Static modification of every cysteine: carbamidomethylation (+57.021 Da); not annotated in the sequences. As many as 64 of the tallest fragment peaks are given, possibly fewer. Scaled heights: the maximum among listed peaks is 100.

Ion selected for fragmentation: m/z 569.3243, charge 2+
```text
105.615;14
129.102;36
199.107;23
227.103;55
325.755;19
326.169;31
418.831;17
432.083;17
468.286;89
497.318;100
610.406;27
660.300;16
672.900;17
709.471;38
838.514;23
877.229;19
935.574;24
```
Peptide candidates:
1. MAPEVLPKPR, probability 0.99
Mods: none
Molecular formula: C51H88N14O13S
Theoretical neutral mass: 1136.6376 Da
Backbone bonds with an ion: 5 of 9
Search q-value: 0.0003
Organism: Homo sapiens
Precursor neutral mass: 1136.634 Da
Interpreted peaks: {"PE-CO internal": 199.11, "PE internal": 227.10, "PEV internal": 326.17, "y8^2+": 468.29, "y4": 497.32, "y5": 610.41, "y6": 709.47, "y7": 838.51, "y8": 935.57}

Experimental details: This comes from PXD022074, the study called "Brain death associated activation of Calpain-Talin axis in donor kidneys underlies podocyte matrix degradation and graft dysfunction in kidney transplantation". The sample derives from Homo sapiens. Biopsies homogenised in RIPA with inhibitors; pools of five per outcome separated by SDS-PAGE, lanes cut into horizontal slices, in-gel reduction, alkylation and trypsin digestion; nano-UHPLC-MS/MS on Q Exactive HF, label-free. Experimental condition: run type: fraction series; material: kidney cortex biopsy, pooled; fraction: gel slice 23. The proteins were cleaved with trypsin. Recorded on Q Exactive HF.